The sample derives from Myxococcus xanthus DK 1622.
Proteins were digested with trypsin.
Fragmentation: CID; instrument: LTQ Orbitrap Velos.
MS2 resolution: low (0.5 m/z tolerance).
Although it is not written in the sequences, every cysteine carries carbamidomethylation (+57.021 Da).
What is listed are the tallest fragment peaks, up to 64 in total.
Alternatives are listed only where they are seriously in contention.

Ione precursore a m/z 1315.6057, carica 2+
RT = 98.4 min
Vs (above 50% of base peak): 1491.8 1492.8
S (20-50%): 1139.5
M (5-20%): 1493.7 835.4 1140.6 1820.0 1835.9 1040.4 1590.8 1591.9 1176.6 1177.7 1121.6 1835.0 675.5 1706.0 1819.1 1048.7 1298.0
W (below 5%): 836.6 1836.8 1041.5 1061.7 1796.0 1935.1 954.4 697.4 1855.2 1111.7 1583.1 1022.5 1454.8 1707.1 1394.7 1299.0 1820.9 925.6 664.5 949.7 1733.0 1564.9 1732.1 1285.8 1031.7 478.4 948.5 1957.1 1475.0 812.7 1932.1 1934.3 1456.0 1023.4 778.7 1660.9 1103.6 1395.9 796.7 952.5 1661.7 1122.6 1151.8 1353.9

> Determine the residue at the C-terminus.
Arginine, R.

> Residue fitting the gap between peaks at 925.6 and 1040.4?
The step is 114.8; aspartate (D) has residue mass 115.0 and matches it.

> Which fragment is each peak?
{"y6": 675.5, "y7 +C": 835.4, "y8 +L": 948.5, "y9 +L": 1061.7, "y10 +D": 1176.6, "y12 +AF": 1394.7, "y13 +P": 1491.8, "y14 +V": 1590.8, "y15 +D": 1706.0, "y16 +E": 1835.0, "b6": 697.4, "b8 +VE": 925.6, "b9 +D": 1040.4, "b10 +V": 1139.5, "b13 +PAF": 1454.8, "b16 +DLL": 1796.0, "b9-H2O": 1022.5, "b10-H2O": 1121.6, "b9-H2O 13C": 1023.4, "b9 13C": 1041.5, "b10-H2O 13C": 1122.6, "b10 13C": 1140.6, "y12 13C": 1395.9, "b13 13C": 1456.0, "y13 13C": 1492.8, "y14 13C": 1591.9, "y15 13C": 1707.1}

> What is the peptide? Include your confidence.
ADAYEFVEDVPAFDLLCGTDQVR (0.99)

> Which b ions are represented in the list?
b6, b8, b9, b10, b13 and b16.

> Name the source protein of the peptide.
DUF1343 domain-containing protein (MXAN_4187, Q1D4R1), residues 350 to 372.

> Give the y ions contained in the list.
y6, y7, y8, y9, y10, y12, y13, y14, y15 and y16.

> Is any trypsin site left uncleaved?
Count: 0.